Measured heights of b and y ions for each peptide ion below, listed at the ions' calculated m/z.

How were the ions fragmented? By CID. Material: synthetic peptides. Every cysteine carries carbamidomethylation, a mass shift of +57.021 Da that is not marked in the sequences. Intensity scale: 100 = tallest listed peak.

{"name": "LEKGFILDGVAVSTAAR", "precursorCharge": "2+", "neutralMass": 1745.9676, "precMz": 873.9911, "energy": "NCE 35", "ms2": [[752.928, 100, "y15++"], [1059.579, 43, "y11"], [831.468, 41, "y9"], [916.514, 24, "b8"], [1172.663, 24, "y12"], [946.495, 23, "y10"], [801.487, 22, "b7"], [675.378, 21, "y7"], [688.403, 21, "b6"], [1376.753, 21, "y14"], [817.449, 18, "y16++"], [1072.604, 16, "b10"], [487.271, 12, "b9++"], [505.273, 12, "y5"], [774.447, 10, "y8"], [604.341, 9, "y6"], [1242.709, 9, "b12"], [973.535, 8, "b9"], [530.293, 8, "y11++"], [1319.732, 8, "y13"], [1143.641, 8, "b11"], [660.370, 8, "y13++"], [1329.741, 5, "b13"], [371.229, 5, "b3"], [1504.848, 5, "y15"], [575.319, 5, "b5"], [786.935, 4, "b16++"], [1572.863, 4, "b16"], [715.898, 4, "b14++"], [473.751, 4, "y10++"], [418.241, 3, "y4"], [751.417, 2, "b15++"], [665.374, 2, "b13++"], [428.250, 2, "b4"], [1501.826, 2, "b15"], [572.324, 1, "b11++"], [416.238, 1, "y9++"], [243.134, 1, "b2"], [317.193, 1, "y3"], [246.156, 1, "y2"]]}

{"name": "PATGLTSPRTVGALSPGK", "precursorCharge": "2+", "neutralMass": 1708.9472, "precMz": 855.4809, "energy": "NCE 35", "ms2": [[1409.775, 100, "b15"], [1322.743, 46, "b14"], [301.187, 33, "y3"], [1082.632, 27, "y11"], [1270.711, 24, "y13"], [771.436, 23, "y16++"], [1169.664, 21, "y12"], [1209.659, 18, "b13"], [1081.600, 15, "b11"], [388.219, 14, "y4"], [806.954, 11, "y17++"], [782.428, 11, "b17++"], [629.362, 9, "y7"], [705.391, 9, "b15++"], [720.912, 8, "y15++"], [1138.621, 6, "b12"], [753.917, 6, "b16++"], [440.250, 5, "b5"], [501.303, 4, "y5"], [541.298, 4, "b6"], [541.304, 4, "b11++"], [541.819, 4, "y11++"], [661.875, 4, "b14++"], [635.859, 4, "y13++"], [692.401, 4, "y14++"], [725.383, 3, "b8"], [1440.817, 3, "y15"], [605.333, 3, "b13++"], [728.430, 3, "y8"], [982.532, 3, "b10"], [829.478, 3, "y9"], [881.484, 3, "b9"], [628.330, 3, "b7"], [572.340, 3, "y6"], [1383.795, 2, "y14"], [585.336, 2, "y12++"], [1563.849, 2, "b17"], [569.814, 2, "b12++"], [985.579, 1, "y10"], [327.166, 1, "b4"], [1541.865, 1, "y16"], [493.293, 1, "y10++"], [441.246, 1, "b9++"], [270.145, 1, "b3"], [1612.902, 1, "y17"], [1506.828, 1, "b16"]]}

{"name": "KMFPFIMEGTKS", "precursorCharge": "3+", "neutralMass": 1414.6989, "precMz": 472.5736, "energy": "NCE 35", "ms2": [[655.835, 100, "b11++"], [512.753, 29, "b8++"], [764.416, 22, "b6"], [326.652, 22, "y6++"], [652.297, 20, "y6"], [392.214, 20, "y4"], [651.332, 17, "b5"], [521.257, 17, "y5"], [382.712, 15, "b6++"], [383.194, 15, "y7++"], [448.232, 15, "b7++"], [765.381, 12, "y7"], [407.211, 7, "b3"], [505.255, 6, "y9++"], [591.788, 4, "b10++"], [261.132, 4, "y5++"], [504.264, 4, "b4"], [895.457, 3, "b7"], [541.264, 2, "b9++"], [644.309, 2, "y11++"], [335.193, 1, "y3"], [578.789, 1, "y10++"], [234.145, 1, "y2"], [1182.569, 1, "b10"], [260.143, 1, "b2"], [1024.500, 1, "b8"], [1081.521, 1, "b9"], [204.109, 1, "b3++"], [912.450, 1, "y8"], [168.100, 1, "y3++"]]}

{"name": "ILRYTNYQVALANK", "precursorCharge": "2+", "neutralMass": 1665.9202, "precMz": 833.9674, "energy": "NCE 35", "ms2": [[1335.742, 100, "b11"], [1151.621, 98, "b9"], [1222.658, 94, "b10"], [1406.779, 87, "b12"], [1052.552, 60, "b8"], [516.314, 38, "y5"], [611.833, 34, "b10++"], [332.193, 29, "y3"], [445.277, 26, "y4"], [1520.822, 25, "b13"], [576.314, 23, "b9++"], [615.382, 23, "y6"], [761.430, 22, "b6"], [924.494, 21, "b7"], [1284.658, 17, "y11"], [261.156, 15, "y2"], [668.375, 13, "b11++"], [743.441, 13, "y7"], [526.780, 11, "b8++"], [647.388, 9, "b5"], [546.340, 9, "b4"], [906.504, 9, "y8"], [383.277, 8, "b3"], [1020.547, 8, "y9"], [777.425, 8, "y13++"], [703.893, 7, "b12++"], [760.915, 7, "b13++"], [720.883, 7, "y12++"], [1121.595, 5, "y10"], [561.301, 3, "y10++"], [462.751, 3, "b7++"], [1440.759, 1, "y12"], [372.224, 1, "y7++"]]}

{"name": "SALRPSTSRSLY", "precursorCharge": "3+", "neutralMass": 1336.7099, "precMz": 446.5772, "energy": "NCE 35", "ms2": [[590.328, 100, "y10++"], [578.825, 8, "b11++"], [533.786, 6, "y9++"], [159.076, 6, "b2"], [625.330, 5, "y5"], [625.846, 5, "y11++"], [182.081, 4, "y1"], [428.262, 3, "b4"], [363.693, 2, "y6++"], [357.201, 2, "b7++"], [455.735, 1, "y8++"], [214.634, 1, "b4++"], [382.197, 1, "y3"], [612.346, 1, "b6"], [400.717, 1, "b8++"], [272.160, 1, "b3"], [726.378, 1, "y6"], [478.767, 1, "b9++"], [306.677, 1, "b6++"], [538.298, 1, "y4"], [522.283, 1, "b10++"], [313.169, 1, "y5++"], [263.161, 1, "b5++"], [910.463, 1, "y8"], [295.165, 1, "y2"], [525.314, 1, "b5"], [407.209, 1, "y7++"], [713.394, 1, "b7"], [813.410, 1, "y7"], [800.426, 1, "b8"]]}

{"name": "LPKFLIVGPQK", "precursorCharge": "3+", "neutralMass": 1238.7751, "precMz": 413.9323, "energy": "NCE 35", "ms2": [[528.314, 100, "y5"], [429.246, 78, "y4"], [563.853, 58, "y10++"], [356.741, 52, "b6++"], [264.661, 41, "y5++"], [406.276, 31, "b7++"], [599.392, 30, "b5"], [712.476, 28, "b6"], [215.126, 27, "y4++"], [372.224, 26, "y3"], [515.326, 13, "y9++"], [321.203, 10, "y6++"], [434.786, 9, "b8++"], [547.342, 9, "b10++"], [300.199, 7, "b5++"], [641.398, 5, "y6"], [811.544, 3, "b7"], [451.279, 3, "y8++"], [486.307, 2, "b4"], [147.113, 2, "y1"], [211.144, 2, "b2"], [186.616, 2, "y3++"], [339.239, 1, "b3"], [483.313, 1, "b9++"], [275.171, 1, "y2"], [377.745, 1, "y7++"], [868.565, 1, "b8"], [901.551, 1, "y8"], [170.123, 1, "b3++"], [138.089, 1, "y2++"], [754.482, 1, "y7"], [965.618, 1, "b9"]]}

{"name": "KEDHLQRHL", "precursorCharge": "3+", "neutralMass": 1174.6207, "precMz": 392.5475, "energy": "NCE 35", "ms2": [[524.270, 100, "y8++"], [333.706, 61, "y5++"], [402.235, 46, "y6++"], [376.190, 34, "b6++"], [553.320, 25, "y4"], [373.172, 22, "b3"], [510.231, 19, "b4"], [459.749, 18, "y7++"], [269.161, 9, "y2"], [213.135, 8, "y3++"], [666.405, 6, "y5"], [277.164, 5, "y4++"], [312.161, 5, "b5++"], [425.262, 5, "y3"], [132.102, 3, "y1"], [454.241, 3, "b7++"], [255.619, 2, "b4++"], [258.145, 2, "b2"], [907.474, 2, "b7"], [187.090, 1, "b3++"], [623.315, 1, "b5"]]}

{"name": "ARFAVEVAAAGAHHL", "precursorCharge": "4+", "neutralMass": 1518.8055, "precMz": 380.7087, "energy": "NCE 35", "ms2": [[488.254, 100, "y10++"], [423.733, 62, "y9++"], [337.685, 37, "b6++"], [374.198, 35, "y8++"], [273.163, 27, "b5++"], [446.251, 20, "b4"], [282.824, 19, "y9+++"], [338.680, 18, "y7++"], [545.319, 17, "b5"], [358.861, 14, "y11+++"], [325.838, 13, "y10+++"], [674.362, 12, "b6"], [303.161, 10, "y6++"], [422.737, 8, "b8++"], [537.788, 6, "y11++"], [387.219, 6, "b7++"], [522.285, 4, "b11++"], [406.220, 4, "y3"], [534.278, 4, "y5"], [463.578, 4, "b14+++"], [605.315, 3, "y6"], [132.102, 3, "y1"], [249.801, 3, "y8+++"], [223.629, 3, "b4++"], [267.643, 2, "y5++"], [458.256, 2, "b9++"], [477.257, 2, "y4"], [228.146, 2, "b2"], [269.161, 1, "y2"], [676.353, 1, "y7"], [431.563, 1, "y13+++"], [493.775, 1, "b10++"], [136.078, 1, "y3+++"], [226.122, 1, "y7+++"], [773.430, 1, "b7"], [483.597, 1, "y14+++"], [573.307, 1, "y12++"], [202.443, 1, "y6+++"], [626.333, 1, "b13++"], [747.390, 1, "y8"], [239.132, 1, "y4++"], [159.757, 1, "y4+++"], [188.111, 1, "b3++"], [724.891, 1, "y14++"], [135.084, 1, "y2++"]]}

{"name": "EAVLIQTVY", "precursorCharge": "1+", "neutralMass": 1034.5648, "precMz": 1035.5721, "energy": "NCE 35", "ms2": [[854.498, 100, "b8"], [755.430, 26, "b7"], [654.382, 11, "b6"], [526.324, 8, "b5"], [510.256, 7, "y4"], [413.239, 3, "b4"], [623.340, 2, "y5"], [835.492, 2, "y7"], [736.424, 1, "y6"], [300.155, 1, "b3"], [382.197, 1, "y3"], [906.529, 1, "y8"]]}

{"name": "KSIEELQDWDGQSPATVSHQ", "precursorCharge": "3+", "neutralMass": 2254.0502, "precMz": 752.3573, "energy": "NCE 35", "ms2": [[739.373, 100, "y7"], [826.405, 59, "y8"], [715.333, 43, "b12++"], [1054.998, 42, "b19++"], [942.952, 35, "b17++"], [943.473, 35, "b8"], [700.388, 23, "b6"], [828.446, 19, "b7"], [371.167, 19, "y3"], [370.190, 18, "y7++"], [571.283, 16, "y5"], [622.793, 16, "b10++"], [565.280, 15, "b9++"], [1011.485, 14, "y10"], [1244.579, 13, "b10"], [714.313, 11, "y13++"], [1129.552, 11, "b9"], [986.468, 11, "b18++"], [656.799, 11, "y12++"], [893.418, 10, "b16++"], [642.321, 9, "y6"], [899.406, 8, "y16++"], [470.236, 8, "y4"], [842.894, 8, "b15++"], [587.304, 7, "b5"], [1126.512, 7, "y11"], [1429.659, 6, "b12"], [1301.601, 6, "b11"], [1516.691, 5, "b13"], [651.304, 5, "b11++"], [329.218, 5, "b3"], [458.261, 5, "b4"], [563.760, 5, "y11++"], [834.884, 5, "y15++"], [506.246, 4, "y10++"], [954.464, 4, "y9"], [413.706, 4, "y8++"], [284.135, 4, "y2"], [778.342, 4, "y14++"], [414.727, 3, "b7++"], [286.145, 2, "y5++"], [294.155, 1, "b5++"], [472.240, 1, "b8++"], [1312.592, 1, "y12"], [1020.469, 1, "y18++"], [1427.619, 1, "y13"], [1884.897, 1, "b17"]]}